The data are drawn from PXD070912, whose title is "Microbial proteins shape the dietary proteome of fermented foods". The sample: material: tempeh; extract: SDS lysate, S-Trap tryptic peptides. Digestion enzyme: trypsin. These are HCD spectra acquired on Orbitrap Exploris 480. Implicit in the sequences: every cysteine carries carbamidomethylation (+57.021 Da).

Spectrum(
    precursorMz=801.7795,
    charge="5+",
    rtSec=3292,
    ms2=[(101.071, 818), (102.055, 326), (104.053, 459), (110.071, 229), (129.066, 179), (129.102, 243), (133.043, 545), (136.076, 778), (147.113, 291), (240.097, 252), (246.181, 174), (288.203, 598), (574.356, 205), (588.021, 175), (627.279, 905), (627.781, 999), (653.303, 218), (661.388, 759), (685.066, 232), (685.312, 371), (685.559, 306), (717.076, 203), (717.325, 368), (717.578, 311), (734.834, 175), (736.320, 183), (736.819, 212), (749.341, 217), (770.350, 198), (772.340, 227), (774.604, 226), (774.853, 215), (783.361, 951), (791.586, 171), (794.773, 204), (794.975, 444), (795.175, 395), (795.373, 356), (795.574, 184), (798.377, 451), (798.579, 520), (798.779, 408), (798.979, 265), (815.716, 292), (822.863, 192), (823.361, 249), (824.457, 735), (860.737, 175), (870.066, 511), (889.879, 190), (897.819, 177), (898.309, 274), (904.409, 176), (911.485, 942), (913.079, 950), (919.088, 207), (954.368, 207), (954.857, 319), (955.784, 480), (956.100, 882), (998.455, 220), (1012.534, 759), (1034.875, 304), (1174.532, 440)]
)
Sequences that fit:
1) [Acetyl]-AELHYQQQHQYPHRYPNDPYEQQTSYSTQVVK: 0.90
Modifications: acetylation on the N-terminus; Elemental formula: C178H254N50O57; Mass error: +2.4 ppm; Cleavages seen: 14 of 31; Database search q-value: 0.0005; Measured neutral mass: 4003.861 Da; Residues whose order the peaks leave open: A1-Q10, H13-D18, T28-V30
Peak assignments: immonium Q (101.071), immonium E (102.055), immonium H (110.071), y(1)-18 (129.102), immonium Y (136.076), y(1) (147.113), y(2) (246.181), y(5) (574.356), b(10)^2 (653.303), y(6) (661.388), b(11)^2 (734.834), b(12)-17^2 (774.853), b(12)^2 (783.361), prec-17^5 (798.377), prec-17^5 13C (798.579), prec-17^5 13C2 (798.779), prec-17^5 13C3 (798.979), b(19)^3 (815.716), y(7) (824.457), b(20)^3 (870.066), y(8) (911.485), b(21)^3 (913.079), b(23)^3 (998.455), y(9) (1012.534), b(18)^2 (1174.532)